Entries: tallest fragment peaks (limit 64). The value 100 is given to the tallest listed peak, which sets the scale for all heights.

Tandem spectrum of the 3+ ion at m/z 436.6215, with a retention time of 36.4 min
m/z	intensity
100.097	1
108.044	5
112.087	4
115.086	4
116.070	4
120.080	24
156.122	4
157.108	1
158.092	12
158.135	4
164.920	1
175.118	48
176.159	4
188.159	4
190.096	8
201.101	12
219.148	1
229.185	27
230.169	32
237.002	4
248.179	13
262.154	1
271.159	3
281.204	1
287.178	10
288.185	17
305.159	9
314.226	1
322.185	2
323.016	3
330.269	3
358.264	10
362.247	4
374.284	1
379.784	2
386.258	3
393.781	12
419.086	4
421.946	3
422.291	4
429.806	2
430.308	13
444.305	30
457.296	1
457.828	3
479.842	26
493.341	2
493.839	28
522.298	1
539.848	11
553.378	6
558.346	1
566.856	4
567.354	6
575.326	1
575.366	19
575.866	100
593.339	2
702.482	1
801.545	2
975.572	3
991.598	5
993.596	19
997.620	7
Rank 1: [TMT6plex]-KK[TMT6plex]ATVFR - 65%; K[TMT6plex]K[TMT6plex]ATVFR - 5%
The site of the modification is ambiguous.
Neutral mass: 1306.843 Da
Peak identities (best match): 112.087 is imm R-17; 120.080 is imm F; 157.108 is y1-18; 158.092 is y1-17; 175.118 is y1; 230.169 is cleaved tag; 305.159 is y2-17; 322.185 is y2; 330.269 is a1; 358.264 is b1; 393.781 is b3^2; 444.305 is b4^2; 493.839 is b5^2; 522.298 is y4; 575.326 is y5-18; 593.339 is y5

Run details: Sample origin: Mus musculus. Sample conditions: material: CD4+ T cell blasts; extract: streptavidin affinity purification; mixed: p110δ-AviTag vs control pull-down, unstimulated vs TCR-stimulated. Peptides were generated by digestion with trypsin. For these measurements the instrument was Q Exactive Plus and fragmentation was done by HCD.